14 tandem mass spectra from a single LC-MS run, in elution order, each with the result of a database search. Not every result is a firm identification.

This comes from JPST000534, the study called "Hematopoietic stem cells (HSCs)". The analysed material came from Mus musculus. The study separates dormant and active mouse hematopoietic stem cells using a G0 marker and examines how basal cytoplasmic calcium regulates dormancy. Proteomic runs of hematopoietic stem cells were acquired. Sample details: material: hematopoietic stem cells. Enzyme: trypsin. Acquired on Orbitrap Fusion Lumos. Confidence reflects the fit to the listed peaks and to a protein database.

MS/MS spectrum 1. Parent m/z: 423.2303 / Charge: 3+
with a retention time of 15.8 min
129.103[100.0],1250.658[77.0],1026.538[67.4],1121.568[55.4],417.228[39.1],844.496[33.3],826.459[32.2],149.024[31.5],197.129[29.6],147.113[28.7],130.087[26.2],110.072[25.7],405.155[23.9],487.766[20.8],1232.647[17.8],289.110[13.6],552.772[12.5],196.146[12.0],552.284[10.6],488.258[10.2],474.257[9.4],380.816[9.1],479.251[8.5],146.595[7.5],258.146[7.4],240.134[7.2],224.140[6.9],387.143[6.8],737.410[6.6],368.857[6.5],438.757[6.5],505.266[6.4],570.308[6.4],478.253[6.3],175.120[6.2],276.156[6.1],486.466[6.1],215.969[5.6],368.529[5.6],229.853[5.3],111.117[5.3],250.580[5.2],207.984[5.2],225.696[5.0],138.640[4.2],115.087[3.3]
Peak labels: 110.072 (imm H), 129.103 (y1-18), 130.087 (y1-17), 147.113 (y1), 224.140 (b2-18), 258.146 (y2-18), 276.156 (y2), 417.228 (p-18^3+), 478.253 (y7^2+), 487.766 (b8-18^2+), 488.258 (b8-17^2+), 552.284 (b9-18^2+), 552.772 (b9-17^2+), 826.459 (y6), 1026.538 (y8), 1121.568 (b9)
Candidate peptides: {"QLAEKREHEK": "confident"}
From protein: Stathmin (Stmn1, P54227)
Organism: Mus musculus

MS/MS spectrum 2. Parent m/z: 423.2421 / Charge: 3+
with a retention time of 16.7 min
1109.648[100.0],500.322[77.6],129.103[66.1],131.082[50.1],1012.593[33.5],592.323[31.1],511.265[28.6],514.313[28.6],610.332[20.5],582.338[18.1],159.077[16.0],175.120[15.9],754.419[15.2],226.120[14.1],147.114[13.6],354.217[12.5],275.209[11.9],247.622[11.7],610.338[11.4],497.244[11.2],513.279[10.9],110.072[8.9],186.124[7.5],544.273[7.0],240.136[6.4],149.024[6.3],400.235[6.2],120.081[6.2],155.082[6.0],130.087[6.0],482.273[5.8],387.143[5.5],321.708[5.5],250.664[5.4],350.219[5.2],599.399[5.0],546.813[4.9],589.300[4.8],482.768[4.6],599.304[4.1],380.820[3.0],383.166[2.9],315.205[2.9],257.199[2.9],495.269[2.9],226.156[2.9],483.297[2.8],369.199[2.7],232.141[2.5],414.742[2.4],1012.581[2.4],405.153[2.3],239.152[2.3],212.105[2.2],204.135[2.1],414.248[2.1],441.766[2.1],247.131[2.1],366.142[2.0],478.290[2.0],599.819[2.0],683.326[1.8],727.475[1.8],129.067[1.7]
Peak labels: 129.103 (y1-18), 130.087 (y1-17), 131.082 (a2), 147.114 (y1), 155.082 (int. PG), 159.077 (b2), 212.105 (int. PGG), 226.120 (int. PQ), 250.664 (y4^2+), 257.199 (y2-18), 275.209 (y2), 354.217 (int. PQK), 478.290 (y9^2+), 483.297 (y4-17), 500.322 (y4), 511.265 (int. PGGGNK), 546.813 (y11-17^2+), 582.338 (y12-17^2+), 1012.593 (y10), 1109.648 (y11)
Candidate peptides: {"SAPGGGNKVPQKK": "confident"}
From protein: Nucleophosmin (Npm1, Q61937)
Organism: Mus musculus

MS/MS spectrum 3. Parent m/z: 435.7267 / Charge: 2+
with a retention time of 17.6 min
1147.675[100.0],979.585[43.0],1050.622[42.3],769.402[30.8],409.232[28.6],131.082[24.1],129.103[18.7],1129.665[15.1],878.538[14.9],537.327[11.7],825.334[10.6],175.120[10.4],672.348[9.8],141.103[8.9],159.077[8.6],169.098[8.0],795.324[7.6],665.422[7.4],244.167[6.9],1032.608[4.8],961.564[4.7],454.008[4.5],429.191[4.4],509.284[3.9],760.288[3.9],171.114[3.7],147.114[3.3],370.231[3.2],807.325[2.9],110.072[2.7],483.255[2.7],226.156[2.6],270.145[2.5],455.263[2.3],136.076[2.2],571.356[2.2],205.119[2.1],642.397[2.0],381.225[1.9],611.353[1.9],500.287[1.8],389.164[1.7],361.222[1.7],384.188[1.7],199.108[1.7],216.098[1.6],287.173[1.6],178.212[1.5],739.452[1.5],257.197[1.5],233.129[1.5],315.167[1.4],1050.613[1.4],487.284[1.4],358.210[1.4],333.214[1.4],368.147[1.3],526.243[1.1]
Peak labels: 110.072 (imm H), 129.103 (y1-18), 136.076 (imm Y), 147.114 (y1), 171.114 (a2), 199.108 (b2), 226.156 (y2-18), 244.167 (y2), 381.225 (y3), 509.284 (y4), 672.348 (y5), 769.402 (y6)
Candidate peptides: {"TPYQHPK": "fairly confident"}
From protein: Interferon gamma inducible protein 47 (Ifi47, Q99M59)
Organism: Mus musculus

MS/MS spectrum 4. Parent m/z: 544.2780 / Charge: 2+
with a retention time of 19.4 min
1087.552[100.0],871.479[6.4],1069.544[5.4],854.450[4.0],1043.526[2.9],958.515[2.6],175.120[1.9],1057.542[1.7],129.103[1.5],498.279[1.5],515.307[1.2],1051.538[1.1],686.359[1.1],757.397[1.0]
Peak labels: 175.120 (y1), 498.279 (y4-17), 515.307 (y4), 686.359 (y6-17), 757.397 (y7-17), 854.450 (y8-17), 871.479 (y8), 958.515 (y9), 1087.552 (p)
Candidate peptides: {"(ac)-SSPASTPSRR": "fairly confident"}

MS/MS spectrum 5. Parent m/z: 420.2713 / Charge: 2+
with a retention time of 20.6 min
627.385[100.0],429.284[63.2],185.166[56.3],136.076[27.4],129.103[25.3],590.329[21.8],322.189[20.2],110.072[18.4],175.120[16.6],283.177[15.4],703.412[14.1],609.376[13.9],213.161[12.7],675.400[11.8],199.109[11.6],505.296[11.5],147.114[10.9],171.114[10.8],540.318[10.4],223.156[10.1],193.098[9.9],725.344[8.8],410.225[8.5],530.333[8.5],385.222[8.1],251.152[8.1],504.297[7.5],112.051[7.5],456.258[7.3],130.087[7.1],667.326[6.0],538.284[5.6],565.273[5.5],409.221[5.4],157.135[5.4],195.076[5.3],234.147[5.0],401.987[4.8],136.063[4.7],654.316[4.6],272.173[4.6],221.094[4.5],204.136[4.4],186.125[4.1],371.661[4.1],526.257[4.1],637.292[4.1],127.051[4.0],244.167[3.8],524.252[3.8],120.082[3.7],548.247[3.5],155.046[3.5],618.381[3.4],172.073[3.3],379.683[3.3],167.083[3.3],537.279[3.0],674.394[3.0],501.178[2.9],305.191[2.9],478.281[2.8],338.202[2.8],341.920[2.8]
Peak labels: 129.103 (y1-18), 130.087 (y1-17), 147.114 (y1), 185.166 (a2), 213.161 (b2), 283.177 (int. PGK), 305.191 (y6-18^2+), 429.284 (y4), 530.333 (y5), 609.376 (y6-18), 627.385 (y6)
Candidate peptides: {"VIPTPGKK": "leaning"}

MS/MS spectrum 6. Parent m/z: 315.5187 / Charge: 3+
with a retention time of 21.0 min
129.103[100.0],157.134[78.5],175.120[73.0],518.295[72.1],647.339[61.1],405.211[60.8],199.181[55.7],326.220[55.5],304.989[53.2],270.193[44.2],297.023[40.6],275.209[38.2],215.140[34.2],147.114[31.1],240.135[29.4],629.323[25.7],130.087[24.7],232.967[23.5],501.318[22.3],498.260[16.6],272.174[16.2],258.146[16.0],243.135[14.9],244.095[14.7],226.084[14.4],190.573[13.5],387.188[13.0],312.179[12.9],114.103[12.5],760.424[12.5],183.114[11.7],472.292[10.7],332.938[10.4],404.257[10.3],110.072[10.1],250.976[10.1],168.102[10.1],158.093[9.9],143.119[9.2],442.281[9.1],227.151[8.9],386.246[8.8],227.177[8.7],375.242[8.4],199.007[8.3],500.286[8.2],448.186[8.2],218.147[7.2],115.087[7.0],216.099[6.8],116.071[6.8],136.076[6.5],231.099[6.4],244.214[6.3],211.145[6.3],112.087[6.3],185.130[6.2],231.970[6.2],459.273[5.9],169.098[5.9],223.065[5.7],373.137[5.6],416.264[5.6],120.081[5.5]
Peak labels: 129.103 (y1-18), 130.087 (y1-17), 147.114 (y1), 157.134 (a2), 185.130 (b2), 275.209 (y2), 373.137 (int. ENE), 386.246 (y3-18), 404.257 (y3), 500.286 (y4-18), 518.295 (y4), 629.323 (y5-18), 647.339 (y5), 760.424 (y6)
Candidate peptides: {"ALLENEKK": "confident"}
From protein: Moesin (Msn, P26041)
Organism: Mus musculus

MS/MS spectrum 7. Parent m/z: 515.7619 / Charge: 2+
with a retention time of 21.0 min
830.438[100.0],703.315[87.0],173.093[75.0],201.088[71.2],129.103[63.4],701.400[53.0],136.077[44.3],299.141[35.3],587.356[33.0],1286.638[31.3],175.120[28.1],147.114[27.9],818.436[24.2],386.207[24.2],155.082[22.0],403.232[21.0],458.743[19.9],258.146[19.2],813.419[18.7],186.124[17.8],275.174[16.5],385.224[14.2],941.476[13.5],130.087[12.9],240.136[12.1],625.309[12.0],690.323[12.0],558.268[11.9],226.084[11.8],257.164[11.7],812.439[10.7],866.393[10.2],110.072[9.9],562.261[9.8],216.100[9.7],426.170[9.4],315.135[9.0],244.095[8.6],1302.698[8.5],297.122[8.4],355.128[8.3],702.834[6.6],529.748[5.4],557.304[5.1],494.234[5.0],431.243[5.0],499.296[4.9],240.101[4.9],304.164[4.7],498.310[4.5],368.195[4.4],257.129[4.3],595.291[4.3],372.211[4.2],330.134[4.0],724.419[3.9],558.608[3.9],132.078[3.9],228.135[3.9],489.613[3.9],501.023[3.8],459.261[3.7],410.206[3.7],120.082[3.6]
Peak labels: 129.103 (y1-18), 130.087 (y1-17), 147.114 (y1), 173.093 (a2), 201.088 (b2), 216.100 (int. EN-28), 226.084 (int. EN-18), 244.095 (int. EN), 257.164 (y2-18), 258.146 (y2-17), 275.174 (y2), 297.122 (int. ENA-18), 315.135 (int. ENA), 330.134 (b3), 385.224 (y3-18), 386.207 (y3-17), 403.232 (y3), 426.170 (b4-18), 498.310 (y4-18), 499.296 (y4-17), 587.356 (y5), 701.400 (y6), 812.439 (y7-18), 813.419 (y7-17), 830.438 (y7), 866.393 (b8-18), 941.476 (y8-18)
Candidate peptides: {"AEENALQQK": "confident"}
From protein: Desmoplakin (Dsp, E9Q557)
Organism: Mus musculus

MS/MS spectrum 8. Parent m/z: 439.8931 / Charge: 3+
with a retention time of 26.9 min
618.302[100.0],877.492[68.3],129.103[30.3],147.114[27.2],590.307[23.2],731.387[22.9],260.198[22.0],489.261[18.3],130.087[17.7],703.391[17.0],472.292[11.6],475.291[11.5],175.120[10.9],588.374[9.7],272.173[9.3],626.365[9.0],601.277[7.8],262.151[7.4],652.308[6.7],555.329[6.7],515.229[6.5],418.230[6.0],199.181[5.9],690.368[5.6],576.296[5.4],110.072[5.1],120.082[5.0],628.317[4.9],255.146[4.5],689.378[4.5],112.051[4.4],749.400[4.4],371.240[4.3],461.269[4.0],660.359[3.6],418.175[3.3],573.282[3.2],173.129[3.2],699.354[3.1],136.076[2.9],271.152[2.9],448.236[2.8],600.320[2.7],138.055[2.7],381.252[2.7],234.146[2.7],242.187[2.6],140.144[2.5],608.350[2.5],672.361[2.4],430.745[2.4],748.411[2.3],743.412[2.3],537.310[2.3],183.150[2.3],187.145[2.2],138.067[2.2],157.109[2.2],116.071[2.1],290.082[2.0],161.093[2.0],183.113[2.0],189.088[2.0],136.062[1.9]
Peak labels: 157.109 (y1-18), 175.120 (y1), 255.146 (y2-17), 272.173 (y2), 371.240 (y3), 418.175 (b3), 472.292 (y4), 515.229 (b4), 555.329 (y5-64), 600.320 (a5), 626.365 (y6-64), 628.317 (b5), 672.361 (y6-18), 690.368 (y6), 699.354 (b6)
Candidate peptides: {"KC(cam)EPIAM(ox)TVPR": "fairly confident"}
From protein: Coronin-1A (Coro1a, O89053)
Organism: Mus musculus

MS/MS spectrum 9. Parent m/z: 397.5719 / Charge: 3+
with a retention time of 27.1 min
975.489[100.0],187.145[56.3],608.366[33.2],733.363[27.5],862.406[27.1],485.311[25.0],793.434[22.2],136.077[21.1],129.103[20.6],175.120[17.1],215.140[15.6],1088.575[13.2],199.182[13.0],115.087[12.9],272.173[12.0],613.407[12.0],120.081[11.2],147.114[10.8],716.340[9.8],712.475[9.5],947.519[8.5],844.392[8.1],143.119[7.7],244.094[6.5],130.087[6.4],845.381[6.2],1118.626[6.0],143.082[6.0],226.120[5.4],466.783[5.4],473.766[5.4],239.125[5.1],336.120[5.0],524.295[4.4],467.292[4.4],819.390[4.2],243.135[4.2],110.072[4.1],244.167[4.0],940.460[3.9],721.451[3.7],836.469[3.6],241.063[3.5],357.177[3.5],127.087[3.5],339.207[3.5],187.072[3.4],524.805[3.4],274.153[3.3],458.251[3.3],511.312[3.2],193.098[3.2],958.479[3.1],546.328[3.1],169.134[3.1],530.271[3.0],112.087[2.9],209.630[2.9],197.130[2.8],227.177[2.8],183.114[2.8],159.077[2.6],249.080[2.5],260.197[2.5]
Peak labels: 110.072 (imm H), 112.087 (imm R-17), 175.120 (y1), 199.182 (a2), 227.177 (b2), 473.766 (y8-18^2+), 511.312 (y4), 608.366 (y5), 721.451 (y6), 947.519 (y8-17)
Candidate peptides: {"LLQDLPAHKR": "fairly confident"}
Likely co-fragmented peptide: AADGYVKPQIK (3+), giving 143.082 (b2), 147.114 (y1), 260.197 (y2), 485.311 (y4), 613.407 (y5), 712.475 (y6), 1118.626 (y10)

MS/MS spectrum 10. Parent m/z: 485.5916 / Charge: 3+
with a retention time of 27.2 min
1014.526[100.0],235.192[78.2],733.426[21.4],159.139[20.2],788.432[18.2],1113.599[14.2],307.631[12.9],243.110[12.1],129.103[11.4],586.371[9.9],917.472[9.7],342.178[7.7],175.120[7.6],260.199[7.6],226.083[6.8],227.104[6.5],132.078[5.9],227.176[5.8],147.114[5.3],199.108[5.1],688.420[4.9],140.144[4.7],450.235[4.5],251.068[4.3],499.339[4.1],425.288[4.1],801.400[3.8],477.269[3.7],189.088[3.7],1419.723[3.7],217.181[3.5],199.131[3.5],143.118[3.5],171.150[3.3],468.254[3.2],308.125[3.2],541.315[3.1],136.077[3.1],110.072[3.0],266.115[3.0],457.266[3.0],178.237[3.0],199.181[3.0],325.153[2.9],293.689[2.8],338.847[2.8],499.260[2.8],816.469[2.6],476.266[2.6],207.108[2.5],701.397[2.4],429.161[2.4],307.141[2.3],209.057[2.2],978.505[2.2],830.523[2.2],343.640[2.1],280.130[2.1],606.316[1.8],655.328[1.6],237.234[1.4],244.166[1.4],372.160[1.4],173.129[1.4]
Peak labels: 175.120 (y1), 199.108 (int. PE-28), 226.083 (b2-17), 227.104 (int. PE), 243.110 (b2), 293.689 (y5^2+), 325.153 (b3-17), 342.178 (b3), 429.161 (int. PESD), 450.235 (y8-18^2+), 499.339 (y4), 586.371 (y5), 701.397 (y6), 788.432 (y7), 917.472 (y8), 1014.526 (y9), 1113.599 (y10)
Candidate peptides: {"NQVVPESDSPVKR": "confident"}
From protein: DNA ligase 1 (Lig1, P37913)
Organism: Mus musculus

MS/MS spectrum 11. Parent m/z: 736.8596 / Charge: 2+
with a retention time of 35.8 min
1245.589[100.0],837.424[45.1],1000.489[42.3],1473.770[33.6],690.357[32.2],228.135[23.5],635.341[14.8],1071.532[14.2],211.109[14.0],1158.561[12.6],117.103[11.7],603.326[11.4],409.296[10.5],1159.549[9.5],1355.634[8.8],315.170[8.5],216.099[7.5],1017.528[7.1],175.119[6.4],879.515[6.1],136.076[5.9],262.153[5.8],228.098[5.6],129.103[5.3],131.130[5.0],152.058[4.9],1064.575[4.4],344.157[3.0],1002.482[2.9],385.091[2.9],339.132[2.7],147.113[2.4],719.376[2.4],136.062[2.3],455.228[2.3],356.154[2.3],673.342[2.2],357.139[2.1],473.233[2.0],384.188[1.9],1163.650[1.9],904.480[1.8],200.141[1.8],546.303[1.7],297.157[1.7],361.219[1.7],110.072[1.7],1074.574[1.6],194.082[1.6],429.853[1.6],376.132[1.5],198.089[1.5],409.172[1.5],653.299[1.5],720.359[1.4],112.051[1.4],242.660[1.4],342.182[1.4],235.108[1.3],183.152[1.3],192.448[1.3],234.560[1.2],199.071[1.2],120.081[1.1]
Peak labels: 120.081 (imm F), 136.076 (imm Y), 175.119 (y1), 198.089 (int. QS-18), 200.141 (a2), 211.109 (b2-17), 216.099 (int. QS), 228.135 (b2), 235.108 (int. AY), 262.153 (y2), 297.157 (b3-18), 315.170 (b3), 342.182 (int. GGQV), 361.219 (y3), 384.188 (b4-18), 409.172 (int. SSAY), 455.228 (b5-18), 473.233 (b5), 546.303 (y5), 603.326 (y6), 690.357 (y7), 837.424 (y8), 1000.489 (y9), 1071.532 (y10), 1158.561 (y11), 1245.589 (y12), 1355.634 (y13-18)
Candidate peptides: {"VQSSAYFSGGQVSR": "confident"}
From protein: Ribonuclease H2 subunit B (Rnaseh2b, Q80ZV0)
Organism: Mus musculus

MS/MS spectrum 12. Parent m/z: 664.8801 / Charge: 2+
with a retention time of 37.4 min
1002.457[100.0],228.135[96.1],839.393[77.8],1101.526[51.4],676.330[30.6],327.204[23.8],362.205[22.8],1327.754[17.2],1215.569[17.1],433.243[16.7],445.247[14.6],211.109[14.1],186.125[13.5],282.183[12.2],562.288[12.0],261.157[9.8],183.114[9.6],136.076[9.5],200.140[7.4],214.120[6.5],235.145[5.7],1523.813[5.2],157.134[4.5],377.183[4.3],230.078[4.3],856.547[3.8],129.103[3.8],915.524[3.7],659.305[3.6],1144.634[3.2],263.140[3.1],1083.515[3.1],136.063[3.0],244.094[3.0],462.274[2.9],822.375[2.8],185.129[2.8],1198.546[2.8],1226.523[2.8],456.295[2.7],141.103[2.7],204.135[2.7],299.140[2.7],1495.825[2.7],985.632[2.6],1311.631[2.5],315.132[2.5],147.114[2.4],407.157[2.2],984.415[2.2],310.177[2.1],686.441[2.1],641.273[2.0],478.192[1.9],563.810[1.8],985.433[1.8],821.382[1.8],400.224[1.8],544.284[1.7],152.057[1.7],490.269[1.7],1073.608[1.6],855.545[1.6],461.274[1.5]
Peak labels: 129.103 (y1-18), 147.114 (y1), 157.134 (a2), 185.129 (b2), 186.125 (y2-18), 204.135 (y2), 261.157 (y3), 362.205 (y4), 461.274 (y5), 915.524 (y10), 1073.608 (y12), 1144.634 (y13)
Candidate peptides: {"AIAGTGANVIVTGGK": "fairly confident"}

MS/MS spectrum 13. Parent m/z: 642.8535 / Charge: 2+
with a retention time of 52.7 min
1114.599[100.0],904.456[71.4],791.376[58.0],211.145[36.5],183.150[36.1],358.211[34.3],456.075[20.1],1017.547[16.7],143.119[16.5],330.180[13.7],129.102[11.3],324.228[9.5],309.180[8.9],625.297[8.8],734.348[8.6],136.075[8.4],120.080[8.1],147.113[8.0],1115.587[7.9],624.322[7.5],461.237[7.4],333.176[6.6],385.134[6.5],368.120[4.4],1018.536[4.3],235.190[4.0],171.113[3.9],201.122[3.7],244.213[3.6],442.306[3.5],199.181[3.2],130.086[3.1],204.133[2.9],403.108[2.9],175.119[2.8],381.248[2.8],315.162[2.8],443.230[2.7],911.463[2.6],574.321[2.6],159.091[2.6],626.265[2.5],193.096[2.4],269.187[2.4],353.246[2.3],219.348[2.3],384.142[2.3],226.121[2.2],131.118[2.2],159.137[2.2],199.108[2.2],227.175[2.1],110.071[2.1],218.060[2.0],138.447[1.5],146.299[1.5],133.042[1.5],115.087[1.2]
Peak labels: 129.102 (y1-18), 130.086 (y1-17), 133.042 (imm C(cam)), 143.119 (a2), 147.113 (y1), 171.113 (b2), 183.150 (int. PL-28), 199.181 (int. LL-28), 204.133 (y2), 211.145 (int. PL), 218.060 (int. GC(cam)), 227.175 (int. LL), 315.162 (y3-18), 324.228 (int. PLL), 333.176 (y3), 381.248 (b4), 443.230 (y4-18), 461.237 (y4), 574.321 (y5), 734.348 (y6), 791.376 (y7), 904.456 (y8), 1017.547 (y9), 1114.599 (y10)
Candidate peptides: {"AVPLLGC(cam)IQEGK": "confident"}
From protein: Sp110 nuclear body protein (Sp110, Q8BVK9)
Organism: Mus musculus

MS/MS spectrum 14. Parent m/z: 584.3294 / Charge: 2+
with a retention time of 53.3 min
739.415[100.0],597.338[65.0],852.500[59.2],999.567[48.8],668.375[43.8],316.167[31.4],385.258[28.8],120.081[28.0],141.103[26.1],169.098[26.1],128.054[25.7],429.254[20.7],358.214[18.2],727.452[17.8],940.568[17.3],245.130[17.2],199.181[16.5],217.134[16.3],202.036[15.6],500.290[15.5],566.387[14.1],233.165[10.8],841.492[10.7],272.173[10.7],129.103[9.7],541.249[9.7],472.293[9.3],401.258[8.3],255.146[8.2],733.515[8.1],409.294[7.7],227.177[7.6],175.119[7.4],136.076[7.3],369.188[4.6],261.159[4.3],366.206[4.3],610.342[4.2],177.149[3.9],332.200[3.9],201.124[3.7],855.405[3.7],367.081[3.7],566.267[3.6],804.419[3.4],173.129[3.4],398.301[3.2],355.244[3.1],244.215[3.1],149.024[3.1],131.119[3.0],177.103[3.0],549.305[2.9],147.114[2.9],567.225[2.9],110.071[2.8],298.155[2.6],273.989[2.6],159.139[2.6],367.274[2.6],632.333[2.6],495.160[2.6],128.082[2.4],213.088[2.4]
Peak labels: 120.081 (imm F), 141.103 (a2), 169.098 (b2), 175.119 (y1), 213.088 (int. PD), 217.134 (int. PF-28), 233.165 (int. FL-28), 245.130 (int. PF), 255.146 (y2-17), 261.159 (int. FL), 272.173 (y2), 298.155 (b3-18), 316.167 (b3), 332.200 (int. FLA), 358.214 (int. PFL), 385.258 (y3), 401.258 (a4), 429.254 (b4), 472.293 (a5), 500.290 (b5), 597.338 (y5), 668.375 (b7), 739.415 (y7), 852.500 (y8), 999.567 (y9)
Candidate peptides: {"APFLAAPDIPR": "confident"}
From protein: Adhesion G-protein coupled receptor G1 (Adgrg1, Q8K209)
Organism: Mus musculus